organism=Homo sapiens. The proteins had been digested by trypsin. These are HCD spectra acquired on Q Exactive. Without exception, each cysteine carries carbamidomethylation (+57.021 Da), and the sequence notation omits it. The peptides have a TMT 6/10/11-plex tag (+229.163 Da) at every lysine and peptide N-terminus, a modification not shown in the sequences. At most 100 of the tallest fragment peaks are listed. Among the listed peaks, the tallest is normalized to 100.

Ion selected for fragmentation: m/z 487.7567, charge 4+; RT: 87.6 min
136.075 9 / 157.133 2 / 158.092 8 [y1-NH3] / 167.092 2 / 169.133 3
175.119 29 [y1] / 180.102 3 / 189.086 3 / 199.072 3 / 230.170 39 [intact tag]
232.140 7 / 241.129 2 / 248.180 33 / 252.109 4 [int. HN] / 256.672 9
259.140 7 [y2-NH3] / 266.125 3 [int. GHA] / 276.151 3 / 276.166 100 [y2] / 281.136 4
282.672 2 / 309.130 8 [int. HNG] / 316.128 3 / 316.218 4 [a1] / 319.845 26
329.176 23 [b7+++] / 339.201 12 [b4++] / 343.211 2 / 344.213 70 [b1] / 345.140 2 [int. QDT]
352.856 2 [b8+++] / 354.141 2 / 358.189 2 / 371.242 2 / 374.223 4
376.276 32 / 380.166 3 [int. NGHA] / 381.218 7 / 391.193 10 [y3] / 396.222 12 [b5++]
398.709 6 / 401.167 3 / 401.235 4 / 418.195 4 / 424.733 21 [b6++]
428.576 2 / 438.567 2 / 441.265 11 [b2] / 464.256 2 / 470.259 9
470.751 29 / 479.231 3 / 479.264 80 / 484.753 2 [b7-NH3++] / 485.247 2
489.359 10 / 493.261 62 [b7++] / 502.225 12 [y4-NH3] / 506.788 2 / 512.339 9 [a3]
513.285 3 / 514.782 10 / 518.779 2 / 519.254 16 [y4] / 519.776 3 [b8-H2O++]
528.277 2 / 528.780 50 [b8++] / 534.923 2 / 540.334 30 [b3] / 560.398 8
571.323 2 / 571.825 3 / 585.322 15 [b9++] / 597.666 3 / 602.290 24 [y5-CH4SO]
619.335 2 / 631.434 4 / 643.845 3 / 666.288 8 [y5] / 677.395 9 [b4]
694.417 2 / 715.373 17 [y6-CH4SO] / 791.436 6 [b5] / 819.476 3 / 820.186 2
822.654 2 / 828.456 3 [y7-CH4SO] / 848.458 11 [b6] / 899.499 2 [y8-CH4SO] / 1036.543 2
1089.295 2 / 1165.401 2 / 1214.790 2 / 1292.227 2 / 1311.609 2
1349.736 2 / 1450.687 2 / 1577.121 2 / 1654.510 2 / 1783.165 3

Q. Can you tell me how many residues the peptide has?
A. 15 amino acid residues.

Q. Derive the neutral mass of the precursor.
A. 1946.998 Da, where the mass equals 4 times (m/z − 1.00728).

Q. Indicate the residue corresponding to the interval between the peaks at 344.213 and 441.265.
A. The peaks are 97.052 apart, matching proline (P) with residue mass 97.053.

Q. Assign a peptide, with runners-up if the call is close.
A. NPVHNGHALLM[+15.9949]QDTR (secure, 99%)

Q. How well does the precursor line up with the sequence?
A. Against the calculated m/z of 487.7560, the error is +1.5 ppm.

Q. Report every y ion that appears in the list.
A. y1, y2, y3, y4 and y5.

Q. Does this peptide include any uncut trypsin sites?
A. No site was missed.

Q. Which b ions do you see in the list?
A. b1, b2, b3, b4, b5, b6, b7, b8 and b9.